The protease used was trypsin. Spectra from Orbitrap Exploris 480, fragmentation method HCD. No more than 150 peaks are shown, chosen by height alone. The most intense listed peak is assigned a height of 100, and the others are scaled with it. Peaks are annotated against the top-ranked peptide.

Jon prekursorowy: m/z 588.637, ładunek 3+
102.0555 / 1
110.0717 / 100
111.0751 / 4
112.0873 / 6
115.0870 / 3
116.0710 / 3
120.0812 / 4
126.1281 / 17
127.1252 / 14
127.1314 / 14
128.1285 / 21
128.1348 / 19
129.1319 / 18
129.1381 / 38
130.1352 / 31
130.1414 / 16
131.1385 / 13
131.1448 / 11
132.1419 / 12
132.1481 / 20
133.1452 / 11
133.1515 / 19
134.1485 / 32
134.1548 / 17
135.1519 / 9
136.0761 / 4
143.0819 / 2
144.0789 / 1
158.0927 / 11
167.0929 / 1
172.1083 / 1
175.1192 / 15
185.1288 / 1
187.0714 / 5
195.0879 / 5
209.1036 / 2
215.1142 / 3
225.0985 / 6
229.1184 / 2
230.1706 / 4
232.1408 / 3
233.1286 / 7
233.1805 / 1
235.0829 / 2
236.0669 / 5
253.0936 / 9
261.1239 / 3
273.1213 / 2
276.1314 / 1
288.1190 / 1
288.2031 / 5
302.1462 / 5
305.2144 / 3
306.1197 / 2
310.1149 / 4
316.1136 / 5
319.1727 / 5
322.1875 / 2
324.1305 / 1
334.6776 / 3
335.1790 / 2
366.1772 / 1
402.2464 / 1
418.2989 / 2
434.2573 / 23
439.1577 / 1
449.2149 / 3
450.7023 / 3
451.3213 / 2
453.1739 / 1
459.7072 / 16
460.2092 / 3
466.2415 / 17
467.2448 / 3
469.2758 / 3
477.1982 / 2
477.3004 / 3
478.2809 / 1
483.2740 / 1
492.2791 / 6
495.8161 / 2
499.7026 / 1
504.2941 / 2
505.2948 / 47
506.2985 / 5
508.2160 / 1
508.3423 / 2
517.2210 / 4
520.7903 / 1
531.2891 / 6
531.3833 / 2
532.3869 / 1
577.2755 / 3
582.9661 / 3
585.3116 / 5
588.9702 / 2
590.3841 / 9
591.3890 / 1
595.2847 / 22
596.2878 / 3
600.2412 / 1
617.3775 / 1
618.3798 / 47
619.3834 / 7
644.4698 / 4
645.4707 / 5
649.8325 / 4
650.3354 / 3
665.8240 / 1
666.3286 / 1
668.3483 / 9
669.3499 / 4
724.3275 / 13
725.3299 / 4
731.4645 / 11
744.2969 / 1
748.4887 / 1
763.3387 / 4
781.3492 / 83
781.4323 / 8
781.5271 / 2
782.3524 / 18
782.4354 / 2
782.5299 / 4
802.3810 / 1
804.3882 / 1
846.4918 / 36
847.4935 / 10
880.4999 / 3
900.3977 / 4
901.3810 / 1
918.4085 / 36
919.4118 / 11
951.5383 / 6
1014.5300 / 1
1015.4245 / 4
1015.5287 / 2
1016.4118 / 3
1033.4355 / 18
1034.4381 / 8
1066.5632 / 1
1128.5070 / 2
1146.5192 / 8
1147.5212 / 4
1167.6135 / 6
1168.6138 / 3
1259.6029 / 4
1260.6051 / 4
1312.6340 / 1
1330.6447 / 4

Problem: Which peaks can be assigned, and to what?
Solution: 102.0555 = imm(E); 110.0717 = imm(H); 111.0751 = imm(H) M+1; 112.0873 = imm(R-NH3); 120.0812 = imm(F); 126.1281 = reporter; 127.1252 = reporter; 127.1314 = reporter; 128.1285 = reporter; 128.1348 = reporter; 129.1319 = reporter; 129.1381 = reporter; 130.1352 = reporter; 130.1414 = reporter; 131.1385 = reporter; 131.1448 = reporter; 132.1419 = reporter; 132.1481 = reporter; 133.1452 = reporter; 133.1515 = reporter; 134.1485 = reporter; 134.1548 = reporter; 135.1519 = reporter; 158.0927 = y1-NH3; 167.0929 = internal HG-CO; 175.1192 = y1; 185.1288 = internal AL; 187.0714 = internal GE; 195.0879 = internal HG; 215.1142 = y2-NH3; 225.0985 = internal DH-CO; 229.1184 = internal ID; 232.1408 = y2; 253.0936 = internal DH; 302.1462 = y3-NH3; 305.2144 = whole tag; 306.1197 = internal HGE-H2O; 310.1149 = internal DHG; 316.1136 = internal GEE; 319.1727 = y3; 324.1305 = internal HGE; 366.1772 = internal IDH; 434.2573 = b1; 439.1577 = internal DHGE; 449.2149 = y4-NH3; 450.7023 = y8-H2O²⁺; 453.1739 = internal HGEE; 459.7072 = y8²⁺; 460.2092 = y8²⁺ M+1; 466.2415 = y4; 467.2448 = y4 M+1; 477.3004 = a2; 483.2740 = b6-H2O²⁺; 492.2791 = b6²⁺; 505.2948 = b2; 506.2985 = b2 M+1; 508.2160 = y9-H2O²⁺; 517.2210 = y9²⁺; 520.7903 = b7²⁺; 577.2755 = y5-H2O; 582.9661 = precursor-NH3³⁺; 585.3116 = b8²⁺; 590.3841 = a3; 591.3890 = a3 M+1; 595.2847 = y5; 596.2878 = y5 M+1; 618.3798 = b3; 619.3834 = b3 M+1; 649.8325 = b9²⁺; 650.3354 = b9²⁺ M+1; 665.8240 = y12²⁺; 666.3286 = y12²⁺ M+1; 724.3275 = y6; 725.3299 = y6 M+1; 731.4645 = b4; 763.3387 = y7-H2O; 781.3492 = y7; 782.3524 = y7 M+1; 846.4918 = b5; 847.4935 = b5 M+1; 900.3977 = y8-H2O; 901.3810 = y8-NH3; 918.4085 = y8; 919.4118 = y8 M+1; 1015.4245 = y9-H2O; 1016.4118 = y9-NH3; 1033.4355 = y9; 1034.4381 = y9 M+1; 1128.5070 = y10-H2O; 1146.5192 = y10; 1147.5212 = y10 M+1; 1259.6029 = y11; 1260.6051 = y11 M+1; 1312.6340 = y12-H2O; 1330.6447 = y12

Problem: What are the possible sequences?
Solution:
1. (tmtpro)-EALIDHGEEFSGR	confident, 99%

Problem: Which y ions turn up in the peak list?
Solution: y1, y2, y3, y4, y5, y6, y7, y8, y9, y10, y11 and y12.

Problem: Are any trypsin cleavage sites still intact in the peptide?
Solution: Missed sites: 0.